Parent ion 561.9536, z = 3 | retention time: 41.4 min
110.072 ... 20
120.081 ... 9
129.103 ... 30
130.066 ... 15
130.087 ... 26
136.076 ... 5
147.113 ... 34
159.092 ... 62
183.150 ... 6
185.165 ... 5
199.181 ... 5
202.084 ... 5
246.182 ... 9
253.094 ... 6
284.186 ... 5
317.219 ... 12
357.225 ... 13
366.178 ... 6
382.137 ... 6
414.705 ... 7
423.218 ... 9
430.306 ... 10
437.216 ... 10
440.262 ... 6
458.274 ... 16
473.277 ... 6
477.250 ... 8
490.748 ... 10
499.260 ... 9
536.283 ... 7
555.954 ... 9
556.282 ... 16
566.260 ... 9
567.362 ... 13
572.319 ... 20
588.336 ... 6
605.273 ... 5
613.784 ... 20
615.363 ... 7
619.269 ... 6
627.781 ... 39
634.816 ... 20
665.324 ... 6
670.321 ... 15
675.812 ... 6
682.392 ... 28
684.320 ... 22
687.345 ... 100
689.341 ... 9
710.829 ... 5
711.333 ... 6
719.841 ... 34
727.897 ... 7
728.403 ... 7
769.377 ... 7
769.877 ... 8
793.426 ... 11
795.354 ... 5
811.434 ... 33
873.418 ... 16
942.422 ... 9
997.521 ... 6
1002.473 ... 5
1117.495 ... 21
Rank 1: KN(deam)LTNDWEDHLAVK, probability 80% / KNLTN(deam)DWEDHLAVK, probability 15%
Source protein: Heat shock protein HSP 90-alpha A2 (HSP90AA2P, Q14568)
Position in protein: 313-326
Protein's organism: Homo sapiens
Precursor neutral mass: 1682.839 Da
Peak assignments (top candidate):
imm(H) 110.072
y1-H2O 129.103
y1-NH3 130.087
y1 147.113
imm(W) 159.092
y2 246.182
internal DH 253.094
y5 2+ 284.186
y3 317.219
internal DHL 366.178
internal EDH 382.137
y4 430.306
b7 2+ 437.216
b4-H2O 440.262
y8-NH3 2+ 490.748
y8 2+ 499.260
parent-H2O 3+ 555.954
parent-NH3 3+ 556.282
y5 567.362
b5 572.319
y10-NH3 2+ 605.273
y10 2+ 613.784
b10-NH3 2+ 619.269
b10 2+ 627.781
b6-NH3 670.321
b11-NH3 2+ 675.812
y6 682.392
b11 2+ 684.320
b6 687.345
b12-H2O 2+ 710.829
b12-NH3 2+ 711.333
b12 2+ 719.841
b13 2+ 769.377
y13-NH3 2+ 769.877
y7-H2O 793.426
y7 811.434
b7 873.418
y8 997.521
b8 1002.473
b9 1117.495

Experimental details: The sample derives from Homo sapiens. Ions fragmented via HCD.